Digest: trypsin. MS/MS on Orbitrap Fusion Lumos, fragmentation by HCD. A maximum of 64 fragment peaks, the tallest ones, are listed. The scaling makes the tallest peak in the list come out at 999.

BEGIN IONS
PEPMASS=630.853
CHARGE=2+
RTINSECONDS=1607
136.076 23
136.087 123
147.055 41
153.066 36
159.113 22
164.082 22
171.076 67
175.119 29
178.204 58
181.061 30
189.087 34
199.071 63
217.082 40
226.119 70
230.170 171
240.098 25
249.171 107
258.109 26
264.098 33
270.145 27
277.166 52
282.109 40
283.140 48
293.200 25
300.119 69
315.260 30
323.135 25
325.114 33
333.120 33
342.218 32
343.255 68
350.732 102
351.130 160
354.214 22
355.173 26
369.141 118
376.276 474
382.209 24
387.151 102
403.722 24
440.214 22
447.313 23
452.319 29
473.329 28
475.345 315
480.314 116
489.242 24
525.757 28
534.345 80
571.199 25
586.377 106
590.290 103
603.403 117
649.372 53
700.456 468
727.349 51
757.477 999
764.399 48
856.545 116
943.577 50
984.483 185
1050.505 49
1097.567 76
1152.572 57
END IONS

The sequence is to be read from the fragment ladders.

The neutral mass of the precursor (m/z 630.853, 2+) is 1259.691 Da.

y ladder, read from the C-terminal end, beginning with water plus a proton (19.018):
y1 376.276: +357.258 = K(+229.16)
y2 475.345: +99.069 = V
y3 603.403: +128.058 = Q
y4 700.456: +97.053 = P
y5 757.477: +57.021 = G
y6 856.545: +99.068 = V
y7 943.577: +87.032 = S
Subtracting the last y ion from MH+: 317.12 = a gap, perhaps M + W

Putting the steps together: <gap 317.12>SVGPQVK[+229.1629]. This is not a full sequence.

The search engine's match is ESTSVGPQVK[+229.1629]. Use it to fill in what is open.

Gap 317.12 -> EST (317.122)
The whole peptide comes to 1259.692 Da, against 1259.691 measured.

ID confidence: 99%
Fragment ions:
| m/z | ion |
|---|---|
| 189.087 | a2 |
| 199.071 | b2-H2O |
| 217.082 | b2 |
| 226.119 | int(PQ) |
| 230.170 | whole tag |
| 283.140 | int(GPQ) |
| 300.119 | b3-H2O |
| 376.276 | y1 |
| 382.209 | int(VGPQ) |
| 387.151 | b4-H2O |
| 475.345 | y2 |
| 586.377 | y3-NH3 |
| 603.403 | y3 |
| 700.456 | y4 |
| 757.477 | y5 |
| 856.545 | y6 |
| 943.577 | y7 |